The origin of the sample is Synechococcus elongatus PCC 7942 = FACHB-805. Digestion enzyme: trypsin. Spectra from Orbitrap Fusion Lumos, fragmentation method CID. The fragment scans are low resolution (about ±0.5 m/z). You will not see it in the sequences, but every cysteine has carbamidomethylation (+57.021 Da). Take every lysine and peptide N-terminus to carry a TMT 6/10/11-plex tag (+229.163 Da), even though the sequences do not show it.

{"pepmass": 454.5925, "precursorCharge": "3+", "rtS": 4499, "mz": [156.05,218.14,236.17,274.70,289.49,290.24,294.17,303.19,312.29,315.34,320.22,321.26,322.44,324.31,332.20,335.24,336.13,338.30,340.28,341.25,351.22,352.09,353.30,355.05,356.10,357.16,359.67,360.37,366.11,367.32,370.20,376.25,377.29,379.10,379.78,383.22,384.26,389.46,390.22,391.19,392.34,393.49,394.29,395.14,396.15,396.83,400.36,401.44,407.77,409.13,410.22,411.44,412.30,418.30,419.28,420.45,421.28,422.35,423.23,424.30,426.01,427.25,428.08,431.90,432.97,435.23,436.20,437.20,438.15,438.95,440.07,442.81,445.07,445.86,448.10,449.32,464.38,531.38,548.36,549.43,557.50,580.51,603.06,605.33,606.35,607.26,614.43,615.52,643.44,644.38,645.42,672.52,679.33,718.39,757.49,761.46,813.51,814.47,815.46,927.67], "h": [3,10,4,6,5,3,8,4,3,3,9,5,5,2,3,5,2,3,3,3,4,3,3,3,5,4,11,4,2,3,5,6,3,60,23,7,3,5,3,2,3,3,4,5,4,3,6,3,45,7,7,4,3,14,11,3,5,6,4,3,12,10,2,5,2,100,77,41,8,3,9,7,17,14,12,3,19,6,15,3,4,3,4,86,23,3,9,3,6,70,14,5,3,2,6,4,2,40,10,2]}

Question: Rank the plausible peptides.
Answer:
#1 DADLIGIPYR, 0.99

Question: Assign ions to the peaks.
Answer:
  338.30 y2 +YR
  435.23 y3 +P
  218.14 y3^2
  548.36 y4 +I
  605.33 y5 +G
  303.19 y5^2
  718.39 y6 +I
  359.67 y6^2
  644.38 b4
  757.49 b5 +I
  379.10 b5^2
  814.47 b6 +G
  407.77 b6^2
  464.38 b7^2 +I
  320.22 y2-H2O
  418.30 y3-NH3
  549.43 y4 M+1
  606.35 y5 M+1
  645.42 b4 M+1
  815.46 b6 M+1

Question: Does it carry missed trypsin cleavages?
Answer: No.

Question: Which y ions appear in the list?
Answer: y2, y3, y4, y5 and y6.

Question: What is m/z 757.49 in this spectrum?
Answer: m/z 757.49 is labelled b5, which refers to the first 5 residues (DADLI), charge 1+.

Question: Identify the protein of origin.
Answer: Proline--tRNA ligase (proS, Q31LT0), residues 548 to 557 (other genes whose proteins hold it: 1).